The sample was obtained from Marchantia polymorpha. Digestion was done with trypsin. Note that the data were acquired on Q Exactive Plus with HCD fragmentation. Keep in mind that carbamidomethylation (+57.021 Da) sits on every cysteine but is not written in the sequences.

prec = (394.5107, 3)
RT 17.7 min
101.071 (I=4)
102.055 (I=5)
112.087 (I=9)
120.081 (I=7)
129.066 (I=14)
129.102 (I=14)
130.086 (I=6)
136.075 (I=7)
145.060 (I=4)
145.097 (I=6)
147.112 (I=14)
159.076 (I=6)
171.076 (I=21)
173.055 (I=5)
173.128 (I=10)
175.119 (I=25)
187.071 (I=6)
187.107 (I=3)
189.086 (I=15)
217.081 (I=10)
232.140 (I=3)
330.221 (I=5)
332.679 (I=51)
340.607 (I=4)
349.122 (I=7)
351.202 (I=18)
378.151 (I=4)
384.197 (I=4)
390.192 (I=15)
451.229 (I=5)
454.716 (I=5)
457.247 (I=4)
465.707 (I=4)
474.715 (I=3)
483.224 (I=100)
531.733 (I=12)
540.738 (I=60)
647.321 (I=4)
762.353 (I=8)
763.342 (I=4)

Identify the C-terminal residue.
It is arginine (R).

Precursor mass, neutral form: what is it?
The value is 1180.510 Da, the product of (m/z − 1.00728) and 3.

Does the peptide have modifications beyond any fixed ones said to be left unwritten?
No reportable modification.

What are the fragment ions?
102.055 = immonium E; 112.087 = immonium R-NH3; 120.081 = immonium F; 145.060 = int. DG-CO; 159.076 = int. GE-CO; 173.055 = int. DG; 175.119 = y(1); 187.071 = int. GE; 189.086 = a(2); 217.081 = b(2); 332.679 = y(5)^2+; 390.192 = y(6)^2+; 451.229 = y(3); 454.716 = y(7)^2+; 474.715 = y(8)-NH3^2+; 483.224 = y(8)^2+; 531.733 = y(9)-H2O^2+; 540.738 = y(9)^2+; 647.321 = y(5)-NH3; 762.353 = y(6)-NH3

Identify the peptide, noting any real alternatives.
1) TDGEDGRFER | 99%

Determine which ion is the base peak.
The peak at m/z 483.224 is y(8)^2+: the last 8 residues (GEDGRFER), charge 2+.

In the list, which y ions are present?
y1, y3, y5, y6, y7, y8 and y9.